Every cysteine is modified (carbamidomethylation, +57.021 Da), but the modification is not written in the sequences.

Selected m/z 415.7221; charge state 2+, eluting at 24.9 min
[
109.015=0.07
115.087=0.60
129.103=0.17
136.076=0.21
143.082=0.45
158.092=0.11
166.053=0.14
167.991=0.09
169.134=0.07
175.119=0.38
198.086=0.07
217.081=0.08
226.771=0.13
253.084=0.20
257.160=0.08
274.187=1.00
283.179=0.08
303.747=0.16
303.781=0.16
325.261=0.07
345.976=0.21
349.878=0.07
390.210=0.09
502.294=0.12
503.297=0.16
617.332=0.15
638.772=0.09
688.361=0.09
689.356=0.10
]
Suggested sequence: AAADLDVR (high, 99%)
Modifications: none
Theoretical neutral mass: 829.4294 Da
Precursor error: +0.3 ppm
Explained intensity: 52%
Cleavages seen: 4 of 7
Protein match: Proline dehydrogenase 1, mitochondrial (slgA, Q04499)
Measured neutral mass: 829.430 Da
Assigned peaks: 175.119 (y(1) +R) | 274.187 (y(2) +V) | 502.294 (y(4) +LD) | 688.361 (y(6) +AD) | 143.082 (b(2) +AA) | 158.092 (y(1)-NH3) | 257.160 (y(2)-NH3) | 115.087 (a(2))

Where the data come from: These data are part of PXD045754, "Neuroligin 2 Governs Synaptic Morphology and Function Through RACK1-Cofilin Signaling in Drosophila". The sample derives from Drosophila melanogaster. Conditions of this sample: extract: affinity pull-down. The digesting enzyme was trypsin. The fragmentation method was HCD, and the measurements were made on Q Exactive.